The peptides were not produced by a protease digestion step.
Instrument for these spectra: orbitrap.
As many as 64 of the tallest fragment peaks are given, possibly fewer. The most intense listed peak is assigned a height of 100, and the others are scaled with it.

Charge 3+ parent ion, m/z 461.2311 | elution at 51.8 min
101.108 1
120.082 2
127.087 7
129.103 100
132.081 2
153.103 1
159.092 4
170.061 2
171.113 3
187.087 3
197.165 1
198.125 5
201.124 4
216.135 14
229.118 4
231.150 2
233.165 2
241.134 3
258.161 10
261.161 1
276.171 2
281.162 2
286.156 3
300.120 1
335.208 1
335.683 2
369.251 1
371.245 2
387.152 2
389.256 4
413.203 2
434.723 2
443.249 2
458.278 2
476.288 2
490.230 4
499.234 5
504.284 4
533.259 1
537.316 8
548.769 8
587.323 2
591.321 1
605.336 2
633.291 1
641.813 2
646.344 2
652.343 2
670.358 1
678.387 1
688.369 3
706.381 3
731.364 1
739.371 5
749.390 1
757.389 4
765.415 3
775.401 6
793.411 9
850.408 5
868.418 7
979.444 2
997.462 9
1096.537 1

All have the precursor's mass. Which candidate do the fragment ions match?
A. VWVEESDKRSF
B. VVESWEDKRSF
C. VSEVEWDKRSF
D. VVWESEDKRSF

A.

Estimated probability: 99%
Interpreted peaks:
m/z 101.108: imm(K)
m/z 120.082: imm(F)
m/z 159.092: imm(W)
m/z 258.161: a2
m/z 286.156: b2
m/z 490.230: y8-H2O^2
m/z 499.234: y8^2
m/z 537.316: y4
m/z 548.769: y9^2
m/z 633.291: y10-NH3^2
m/z 641.813: y10^2
m/z 652.343: y5
m/z 739.371: y6
m/z 850.408: y7-H2O
m/z 868.418: y7
m/z 979.444: y8-H2O
m/z 997.462: y8
m/z 1096.537: y9